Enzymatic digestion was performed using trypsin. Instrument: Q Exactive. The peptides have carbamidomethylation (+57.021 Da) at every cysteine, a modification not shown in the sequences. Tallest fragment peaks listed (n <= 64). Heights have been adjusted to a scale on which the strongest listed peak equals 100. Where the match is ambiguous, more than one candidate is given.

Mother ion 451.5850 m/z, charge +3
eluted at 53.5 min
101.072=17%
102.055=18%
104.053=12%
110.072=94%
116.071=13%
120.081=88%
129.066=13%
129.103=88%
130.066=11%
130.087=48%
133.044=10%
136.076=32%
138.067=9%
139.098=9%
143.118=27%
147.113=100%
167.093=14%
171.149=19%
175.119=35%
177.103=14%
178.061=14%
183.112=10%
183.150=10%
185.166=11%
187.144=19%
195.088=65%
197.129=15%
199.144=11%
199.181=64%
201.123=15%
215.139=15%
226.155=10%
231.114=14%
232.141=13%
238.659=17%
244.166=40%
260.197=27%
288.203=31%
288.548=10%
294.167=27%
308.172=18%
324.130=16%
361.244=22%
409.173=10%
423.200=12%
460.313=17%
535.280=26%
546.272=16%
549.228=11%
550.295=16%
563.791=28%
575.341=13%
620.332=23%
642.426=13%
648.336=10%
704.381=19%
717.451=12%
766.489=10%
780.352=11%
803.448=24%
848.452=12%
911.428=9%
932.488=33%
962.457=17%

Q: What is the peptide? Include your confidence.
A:
1) LLGHEVEDVTIK: 99%

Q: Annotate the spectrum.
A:
imm. E: 102.055
imm. H: 110.072
y1-H2O: 129.103
y1-NH3: 130.087
y1: 147.113
a2: 199.181
y2: 260.197
internal LGH: 308.172
internal GHE: 324.130
y3: 361.244
internal GHEV: 423.200
y4: 460.313
y9++: 535.280
b5: 550.295
y10++: 563.791
y5: 575.341
y11++: 620.332
y6: 704.381
y7: 803.448
y8: 932.488

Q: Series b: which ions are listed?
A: b5.

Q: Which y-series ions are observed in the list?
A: y1, y2, y3, y4, y5, y6, y7, y8, y9, y10 and y11.